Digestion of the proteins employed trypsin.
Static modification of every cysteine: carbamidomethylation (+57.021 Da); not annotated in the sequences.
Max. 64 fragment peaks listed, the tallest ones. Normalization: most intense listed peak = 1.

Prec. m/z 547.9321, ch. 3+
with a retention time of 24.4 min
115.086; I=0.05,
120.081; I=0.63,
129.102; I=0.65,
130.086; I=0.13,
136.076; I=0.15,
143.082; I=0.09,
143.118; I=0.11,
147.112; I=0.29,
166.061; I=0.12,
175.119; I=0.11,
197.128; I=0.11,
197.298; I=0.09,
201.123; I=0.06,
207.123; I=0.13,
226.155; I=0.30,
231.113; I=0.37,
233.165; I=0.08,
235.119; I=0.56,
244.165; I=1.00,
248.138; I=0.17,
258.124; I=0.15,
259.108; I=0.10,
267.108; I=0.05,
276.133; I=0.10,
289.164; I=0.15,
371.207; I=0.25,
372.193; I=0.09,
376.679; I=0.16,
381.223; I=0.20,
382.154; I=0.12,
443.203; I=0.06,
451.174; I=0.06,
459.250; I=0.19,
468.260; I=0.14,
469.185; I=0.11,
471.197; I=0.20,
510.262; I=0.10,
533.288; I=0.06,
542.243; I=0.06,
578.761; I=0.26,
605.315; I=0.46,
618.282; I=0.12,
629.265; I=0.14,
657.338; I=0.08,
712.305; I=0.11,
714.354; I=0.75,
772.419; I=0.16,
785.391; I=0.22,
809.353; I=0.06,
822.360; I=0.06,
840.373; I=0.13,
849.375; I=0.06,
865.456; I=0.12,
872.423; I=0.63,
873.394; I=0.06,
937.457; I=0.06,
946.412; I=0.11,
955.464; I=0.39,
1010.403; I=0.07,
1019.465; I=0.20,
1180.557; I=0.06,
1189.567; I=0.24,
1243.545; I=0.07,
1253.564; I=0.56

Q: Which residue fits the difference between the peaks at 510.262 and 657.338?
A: The spacing of 147.076 matches phenylalanine (F), whose residue mass is 147.068.

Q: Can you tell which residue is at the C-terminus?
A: That is lysine (K).

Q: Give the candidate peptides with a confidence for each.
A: QFLPHM[Oxidation]SAGFEHPK
Confidence: confident, 99%

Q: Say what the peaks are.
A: 147.112 (y1 +K); 244.165 (y2 +P); 381.223 (y3 +H); 510.262 (y4 +E); 657.338 (y5 +F); 714.354 (y6 +G); 785.391 (y7 +A); 872.423 (y8 +S); 1019.465 (y9 +M[Oxidation]); 578.761 (y10^2 +H); 1253.564 (y11 +P); 276.133 (b2 +QF); 129.102 (y1-H2O); 130.086 (y1-NH3); 226.155 (y2-H2O); 955.464 (y9-CH4SO); 1189.567 (y11-CH4SO); 618.282 (y11-H2O^2); 258.124 (b2-H2O); 259.108 (b2-NH3); 371.207 (b3-H2O); 372.193 (b3-NH3); 468.260 (b4-H2O); 605.315 (b5-H2O); 376.679 (b6-H2O^2); 840.373 (b7-NH3); 1243.545 (b11-H2O); 248.138 (a2); 207.123 (int. PH-CO); 235.119 (int. PH); 267.108 (int. EH); 382.154 (int. PHM[Oxidation]); 469.185 (int. PHM[Oxidation]S); 471.197 (int. GFEH); 120.081 (imm. F)

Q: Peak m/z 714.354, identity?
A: For m/z 714.354, the assignment is y6: the last 6 residues (GFEHPK), charge 1+.

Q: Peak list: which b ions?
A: b2.